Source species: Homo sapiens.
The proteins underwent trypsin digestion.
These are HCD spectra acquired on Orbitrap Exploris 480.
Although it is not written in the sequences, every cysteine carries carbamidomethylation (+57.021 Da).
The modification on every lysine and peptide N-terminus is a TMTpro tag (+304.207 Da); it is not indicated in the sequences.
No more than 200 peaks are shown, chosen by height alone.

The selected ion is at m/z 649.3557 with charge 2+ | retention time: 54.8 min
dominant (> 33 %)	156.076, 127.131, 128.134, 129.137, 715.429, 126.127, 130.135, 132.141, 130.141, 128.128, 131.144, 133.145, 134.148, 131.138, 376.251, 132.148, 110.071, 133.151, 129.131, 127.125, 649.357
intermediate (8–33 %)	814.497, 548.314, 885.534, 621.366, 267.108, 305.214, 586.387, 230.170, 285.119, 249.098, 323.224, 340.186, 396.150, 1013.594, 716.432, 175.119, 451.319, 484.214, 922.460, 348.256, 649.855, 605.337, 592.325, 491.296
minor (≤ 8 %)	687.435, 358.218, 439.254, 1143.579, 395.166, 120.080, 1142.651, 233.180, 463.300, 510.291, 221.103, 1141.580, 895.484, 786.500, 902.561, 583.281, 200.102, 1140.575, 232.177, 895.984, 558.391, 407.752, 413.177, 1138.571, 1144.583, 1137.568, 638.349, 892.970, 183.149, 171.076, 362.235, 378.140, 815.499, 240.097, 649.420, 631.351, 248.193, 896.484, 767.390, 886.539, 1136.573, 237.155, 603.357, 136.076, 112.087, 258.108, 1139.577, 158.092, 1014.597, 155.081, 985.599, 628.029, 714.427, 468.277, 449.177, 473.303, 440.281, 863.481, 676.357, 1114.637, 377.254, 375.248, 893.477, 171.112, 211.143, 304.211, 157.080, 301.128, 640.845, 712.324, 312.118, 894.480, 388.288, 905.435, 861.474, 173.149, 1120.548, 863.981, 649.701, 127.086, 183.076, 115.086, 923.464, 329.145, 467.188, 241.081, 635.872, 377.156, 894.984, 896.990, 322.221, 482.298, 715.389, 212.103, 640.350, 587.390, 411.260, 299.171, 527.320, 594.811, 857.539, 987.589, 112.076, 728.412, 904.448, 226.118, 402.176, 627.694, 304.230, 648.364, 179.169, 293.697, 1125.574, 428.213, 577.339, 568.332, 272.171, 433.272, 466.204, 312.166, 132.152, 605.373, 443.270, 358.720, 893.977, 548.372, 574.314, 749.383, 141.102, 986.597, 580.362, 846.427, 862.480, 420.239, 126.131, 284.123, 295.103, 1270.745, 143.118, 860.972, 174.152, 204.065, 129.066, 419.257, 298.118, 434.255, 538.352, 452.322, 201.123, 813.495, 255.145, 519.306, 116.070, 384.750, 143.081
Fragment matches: 110.071 (immonium H); 126.127 (reporter); 126.131 (reporter); 127.125 (reporter); 127.131 (reporter); 128.128 (reporter); 128.134 (reporter); 129.131 (reporter); 129.137 (reporter); 130.135 (reporter); 130.141 (reporter); 131.138 (reporter); 131.144 (reporter); 132.141 (reporter); 132.148 (reporter); 132.152 (reporter); 133.145 (reporter); 133.151 (reporter); 134.148 (reporter); 143.118 (internal VA-CO); 156.076 (y1); 157.080 (y1 13C); 171.112 (internal VA); 183.149 (internal PL-CO); 200.102 (internal AQ); 211.143 (internal PL); 240.097 (internal QE-H2O); 258.108 (internal QE); 267.108 (y2-H2O); 285.119 (y2); 299.171 (internal VAQ); 305.214 (whole tag); 329.145 (internal AQE); 340.186 (internal PLE); 348.256 (a1); 376.251 (b1); 377.254 (b1 13C); 395.166 (y3-H2O); 396.150 (y3-NH3); 413.177 (y3); 428.213 (internal EVAQ); 439.254 (internal PLEV); 466.204 (y4-H2O); 467.188 (y4-NH3); 473.303 (b2); 484.214 (y4); 510.291 (internal PLEVA); 558.391 (a3); 583.281 (y5); 586.387 (b3); 587.390 (b3 13C); 638.349 (internal PLEVAQ); 640.350 (p-H2O++); 640.845 (p-NH3++); 649.357 (p++); 649.855 (p++ 13C); 687.435 (a4); 712.324 (y6); 715.429 (b4); 716.432 (b4 13C); 786.500 (a5); 814.497 (b5); 815.499 (b5 13C); 857.539 (a6); 885.534 (b6); 886.539 (b6 13C); 904.448 (y8-H2O); 905.435 (y8-NH3); 922.460 (y8); 923.464 (y8 13C); 985.599 (a7); 986.597 (a7 13C); 1013.594 (b7); 1014.597 (b7 13C)
Likeliest peptide: APLEVAQEH [confident, 99%]
Formula: C51[13C]7H93N13[15N]2O18 | Precursor mass error: -2.3 ppm | Matched intensity: 82% | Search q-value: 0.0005 | Species: Homo sapiens | Measured neutral mass: 1296.697 Da | Residues the ladder does not order: none